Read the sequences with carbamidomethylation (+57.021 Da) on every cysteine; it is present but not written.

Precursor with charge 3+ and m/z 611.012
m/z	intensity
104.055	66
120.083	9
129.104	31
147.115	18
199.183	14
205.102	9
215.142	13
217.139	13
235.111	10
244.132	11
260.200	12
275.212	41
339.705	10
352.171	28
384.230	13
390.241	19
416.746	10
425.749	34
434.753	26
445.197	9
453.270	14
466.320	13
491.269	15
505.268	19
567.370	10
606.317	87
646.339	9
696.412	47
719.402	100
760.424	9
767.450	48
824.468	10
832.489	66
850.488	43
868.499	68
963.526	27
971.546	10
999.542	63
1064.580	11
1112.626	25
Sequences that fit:
- RPVITEATMLITDDKK	99%
Formula: C79H139N21O26S
Intensity explained: 87%
Backbone bonds with an ion: 12 of 15
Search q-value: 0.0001
Protein match: Large ribosomal subunit protein uL23 (rplW, A0AAW9JV42)
Neutral mass: 1830.014 Da
Fragment assignments:
- 104.06: immonium M
- 129.10: y(1)-H2O
- 147.12: y(1)
- 215.14: internal-IT
- 244.13: y(4)-H2O 2+
- 275.21: y(2)
- 339.71: b(6)-H2O 2+
- 384.23: b(7) 2+
- 390.24: y(3)
- 416.75: y(7) 2+
- 425.75: b(8)-H2O 2+
- 434.75: b(8) 2+
- 445.20: internal-ITDD
- 466.32: b(4)
- 491.27: b(9)-H2O 2+
- 505.27: y(4)
- 567.37: b(5)
- 606.32: y(5)
- 696.41: b(6)
- 719.40: y(6)
- 767.45: b(7)
- 832.49: y(7)
- 850.49: b(8)-H2O
- 868.50: b(8)
- 963.53: y(8)
- 971.55: a(9)
- 999.54: b(9)
- 1064.58: y(9)
- 1112.63: b(10)

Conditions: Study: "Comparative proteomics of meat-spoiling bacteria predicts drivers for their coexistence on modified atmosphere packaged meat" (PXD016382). Recorded for this sample: material: bacterial cells; medium: meat simulation medium; time: exponential growth phase. The proteins had been digested by trypsin. Run on Q Exactive HF-X, fragmented with HCD.